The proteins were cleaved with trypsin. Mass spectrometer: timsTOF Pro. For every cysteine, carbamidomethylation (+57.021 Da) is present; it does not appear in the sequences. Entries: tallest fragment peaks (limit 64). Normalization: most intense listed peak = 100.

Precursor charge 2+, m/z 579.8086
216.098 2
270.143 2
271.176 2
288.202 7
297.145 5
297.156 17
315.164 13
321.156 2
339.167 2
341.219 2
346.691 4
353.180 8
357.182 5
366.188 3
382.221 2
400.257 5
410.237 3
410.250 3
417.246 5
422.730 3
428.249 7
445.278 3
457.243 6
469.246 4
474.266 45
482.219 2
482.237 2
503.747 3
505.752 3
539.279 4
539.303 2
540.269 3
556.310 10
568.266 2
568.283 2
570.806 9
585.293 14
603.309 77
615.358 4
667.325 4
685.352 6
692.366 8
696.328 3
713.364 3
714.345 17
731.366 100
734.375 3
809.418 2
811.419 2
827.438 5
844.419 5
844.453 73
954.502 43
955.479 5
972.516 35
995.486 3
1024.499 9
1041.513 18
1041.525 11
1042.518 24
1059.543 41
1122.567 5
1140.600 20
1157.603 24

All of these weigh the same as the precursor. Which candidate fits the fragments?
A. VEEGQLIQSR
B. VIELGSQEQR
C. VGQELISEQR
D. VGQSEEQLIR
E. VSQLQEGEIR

E (VSQLQEGEIR).

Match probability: 99%
Peak assignments: 288.202 y2, 417.246 y3, 474.266 y4, 603.309 y5, 731.366 y6, 366.188 y6 2+, 844.453 y7, 422.730 y7 2+, 972.516 y8, 1059.543 y9, 315.164 b3, 428.249 b4, 556.310 b5, 685.352 b6, 271.176 y2-NH3, 457.243 y4-NH3, 585.293 y5-H2O, 713.364 y6-H2O, 714.345 y6-NH3, 357.182 y6-H2O 2+, 954.502 y8-H2O, 955.479 y8-NH3, 1041.525 y9-H2O, 1042.518 y9-NH3, 297.156 b3-H2O, 410.237 b4-H2O, 539.279 b5-NH3, 400.257 a4, 570.806 parent-H2O 2+, 216.098 int SQ